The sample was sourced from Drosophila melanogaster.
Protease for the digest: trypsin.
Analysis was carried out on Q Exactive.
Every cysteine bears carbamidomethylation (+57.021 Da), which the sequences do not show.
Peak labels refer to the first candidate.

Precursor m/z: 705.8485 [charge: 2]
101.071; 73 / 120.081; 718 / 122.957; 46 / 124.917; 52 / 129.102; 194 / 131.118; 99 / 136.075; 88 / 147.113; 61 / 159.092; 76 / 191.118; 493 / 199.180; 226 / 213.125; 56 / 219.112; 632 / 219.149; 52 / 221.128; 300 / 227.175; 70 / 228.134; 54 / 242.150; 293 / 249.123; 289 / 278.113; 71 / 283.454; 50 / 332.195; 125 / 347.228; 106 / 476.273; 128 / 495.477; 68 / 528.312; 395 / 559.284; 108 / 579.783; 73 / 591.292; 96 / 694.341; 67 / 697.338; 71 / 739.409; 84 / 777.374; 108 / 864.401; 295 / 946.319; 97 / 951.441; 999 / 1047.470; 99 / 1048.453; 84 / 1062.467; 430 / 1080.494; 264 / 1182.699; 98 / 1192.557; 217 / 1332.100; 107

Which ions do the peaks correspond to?
101.071 is immonium Q; 120.081 is immonium F; 129.102 is y1-H2O; 147.113 is y1; 159.092 is immonium W; 191.118 is a2; 219.112 is b2; 242.150 is int IQ; 332.195 is b3; 347.228 is y3; 476.273 is y4; 591.292 is y5; 697.338 is precursor-NH3²⁺; 777.374 is y6; 864.401 is y7; 951.441 is y8; 1062.467 is y9-NH3

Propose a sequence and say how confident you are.
AFIQSSWDESLK (99%)

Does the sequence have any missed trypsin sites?
No site was missed.